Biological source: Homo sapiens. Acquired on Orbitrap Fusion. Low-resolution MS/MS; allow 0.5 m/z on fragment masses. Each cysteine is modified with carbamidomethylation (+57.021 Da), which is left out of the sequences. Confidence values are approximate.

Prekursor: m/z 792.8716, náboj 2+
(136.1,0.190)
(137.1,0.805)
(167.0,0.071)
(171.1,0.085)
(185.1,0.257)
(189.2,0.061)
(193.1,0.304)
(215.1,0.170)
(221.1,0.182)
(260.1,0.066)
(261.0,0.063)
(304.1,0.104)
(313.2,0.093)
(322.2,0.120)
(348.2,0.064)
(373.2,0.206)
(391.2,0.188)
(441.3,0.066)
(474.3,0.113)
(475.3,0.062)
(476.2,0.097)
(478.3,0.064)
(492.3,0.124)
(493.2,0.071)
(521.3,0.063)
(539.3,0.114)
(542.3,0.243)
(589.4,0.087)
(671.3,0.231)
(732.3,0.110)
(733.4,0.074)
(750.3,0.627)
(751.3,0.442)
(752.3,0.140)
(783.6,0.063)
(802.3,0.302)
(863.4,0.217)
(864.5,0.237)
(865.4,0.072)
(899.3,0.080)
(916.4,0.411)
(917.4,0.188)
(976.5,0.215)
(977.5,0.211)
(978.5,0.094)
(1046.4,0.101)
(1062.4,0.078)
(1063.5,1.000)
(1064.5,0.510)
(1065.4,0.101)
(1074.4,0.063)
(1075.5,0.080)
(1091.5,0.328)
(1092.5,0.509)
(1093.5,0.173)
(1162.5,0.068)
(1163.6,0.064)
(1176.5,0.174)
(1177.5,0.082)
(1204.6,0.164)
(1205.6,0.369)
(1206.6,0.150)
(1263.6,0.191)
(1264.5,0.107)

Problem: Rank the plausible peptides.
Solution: GYTSIFNMETQQR[Label:13C(6)15N(4)]
Certainty: very high, 99%
Other contenders: none in contention

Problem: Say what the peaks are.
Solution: 1063.5 -> y8; 1064.5 -> y8 isotope; 916.4 -> y7; 193.1 -> a2; 802.3 -> y6; 185.1 -> y1; 542.3 -> y4; 671.3 -> y5; 1263.6 -> y10; 136.1 -> immonium Y; 391.2 -> b4-H2O; 917.4 -> y7 isotope; 221.1 -> b2; 1176.5 -> y9; 322.2 -> b3; 1264.5 -> y10 isotope; 304.1 -> b3-H2O; 1046.4 -> y8-NH3; 313.2 -> y2; 1177.5 -> y9 isotope; 899.3 -> y7-NH3; 167.0 -> y1-H2O; 441.3 -> y3